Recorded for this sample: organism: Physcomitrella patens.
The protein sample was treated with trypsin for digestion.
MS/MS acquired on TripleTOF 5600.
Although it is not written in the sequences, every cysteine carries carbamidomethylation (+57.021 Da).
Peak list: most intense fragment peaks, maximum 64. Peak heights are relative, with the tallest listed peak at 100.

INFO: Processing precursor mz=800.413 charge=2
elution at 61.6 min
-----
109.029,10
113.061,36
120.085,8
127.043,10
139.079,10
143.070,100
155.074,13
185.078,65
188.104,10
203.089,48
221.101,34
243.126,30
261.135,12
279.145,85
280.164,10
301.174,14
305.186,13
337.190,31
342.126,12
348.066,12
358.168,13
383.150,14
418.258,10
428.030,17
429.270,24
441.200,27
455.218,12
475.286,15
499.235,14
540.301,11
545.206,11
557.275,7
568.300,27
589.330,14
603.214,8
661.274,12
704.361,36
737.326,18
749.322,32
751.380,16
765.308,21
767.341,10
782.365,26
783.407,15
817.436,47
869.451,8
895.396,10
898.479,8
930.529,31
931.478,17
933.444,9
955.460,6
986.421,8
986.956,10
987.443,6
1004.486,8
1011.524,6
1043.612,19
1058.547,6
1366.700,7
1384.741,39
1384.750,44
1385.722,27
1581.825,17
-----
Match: NTPDELLLDNGLGTK, 99%
Elemental formula: C68H114N18O26
Bonds covered: 9 of 14
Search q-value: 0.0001
Neutral mass: 1598.811 Da
Order taken from the database: N1-T2, P3-E5, G13-K15
Fragment ions: 305.186 y_3 | 418.258 y_4 | 475.286 y_5 | 589.330 y_6 | 704.361 y_7 | 817.436 y_8 | 930.529 y_9 | 1043.612 y_10 | 1384.741 y_13 | 1366.700 y_13-H2O | 188.104 a_2